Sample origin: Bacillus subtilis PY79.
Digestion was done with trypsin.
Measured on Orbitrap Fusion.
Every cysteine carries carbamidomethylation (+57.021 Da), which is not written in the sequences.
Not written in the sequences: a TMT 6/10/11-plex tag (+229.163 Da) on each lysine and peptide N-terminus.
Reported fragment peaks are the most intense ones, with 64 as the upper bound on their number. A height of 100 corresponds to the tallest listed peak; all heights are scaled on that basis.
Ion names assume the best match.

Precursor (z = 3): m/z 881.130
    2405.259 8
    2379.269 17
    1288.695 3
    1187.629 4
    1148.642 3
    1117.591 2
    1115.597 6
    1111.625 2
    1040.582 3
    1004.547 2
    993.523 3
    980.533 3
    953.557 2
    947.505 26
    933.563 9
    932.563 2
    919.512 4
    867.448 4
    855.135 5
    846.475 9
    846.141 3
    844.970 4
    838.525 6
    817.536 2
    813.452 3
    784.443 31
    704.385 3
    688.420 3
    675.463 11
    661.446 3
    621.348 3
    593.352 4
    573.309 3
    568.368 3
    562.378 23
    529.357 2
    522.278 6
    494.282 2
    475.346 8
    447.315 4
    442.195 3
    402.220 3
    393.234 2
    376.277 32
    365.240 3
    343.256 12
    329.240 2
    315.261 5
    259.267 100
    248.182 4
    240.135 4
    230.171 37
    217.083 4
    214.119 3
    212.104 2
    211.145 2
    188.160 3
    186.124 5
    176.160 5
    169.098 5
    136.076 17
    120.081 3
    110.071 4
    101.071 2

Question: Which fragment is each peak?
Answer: 376.28: y1, 475.35: y2, 562.38: y3, 675.46: y4, 838.53: y5, 953.56: y6, 1040.58: y7, 1111.63: y8, 343.26: b1, 568.37: b3, 784.44: b5, 947.51: b6, 1115.60: b8, 315.26: a1, 919.51: a6, 240.14: internal-PAA, 442.20: internal-PQTD, 101.07: imm. Q, 136.08: imm. Y, 230.17: whole tag

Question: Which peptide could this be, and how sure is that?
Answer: LPQTDYPAASEQASDYISVK - 99%

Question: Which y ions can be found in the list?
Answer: y1, y2, y3, y4, y5, y6, y7 and y8.

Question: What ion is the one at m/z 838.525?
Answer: At m/z 838.525: y5, corresponding to the last 5 residues (YISVK), charge 1+.